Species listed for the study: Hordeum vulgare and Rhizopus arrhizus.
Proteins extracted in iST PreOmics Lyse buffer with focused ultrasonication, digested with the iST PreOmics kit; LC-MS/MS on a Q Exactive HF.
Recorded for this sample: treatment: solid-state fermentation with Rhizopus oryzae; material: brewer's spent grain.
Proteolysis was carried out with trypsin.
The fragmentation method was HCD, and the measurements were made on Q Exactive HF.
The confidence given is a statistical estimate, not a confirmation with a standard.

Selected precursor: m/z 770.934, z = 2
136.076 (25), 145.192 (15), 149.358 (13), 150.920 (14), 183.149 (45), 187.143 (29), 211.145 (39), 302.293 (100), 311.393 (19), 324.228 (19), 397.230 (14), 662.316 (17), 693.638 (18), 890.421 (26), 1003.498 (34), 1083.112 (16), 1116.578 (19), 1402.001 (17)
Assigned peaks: 662.32 [y6+]; 890.42 [y8+ +DL]; 1003.50 [y9+ +L]; 1116.58 [y10+ +L]; 187.14 [a2+]; 324.23 [LPI internal]
Suggested sequence: TLPILLDLGTNNEK
Certainty: 0.90
Calculated monoisotopic mass: 1539.8508 Da; Matched intensity: 30%; Cleavages seen: 4 of 13; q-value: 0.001; Stretches of unproven order: T1-I4, D7-L8, G9-K14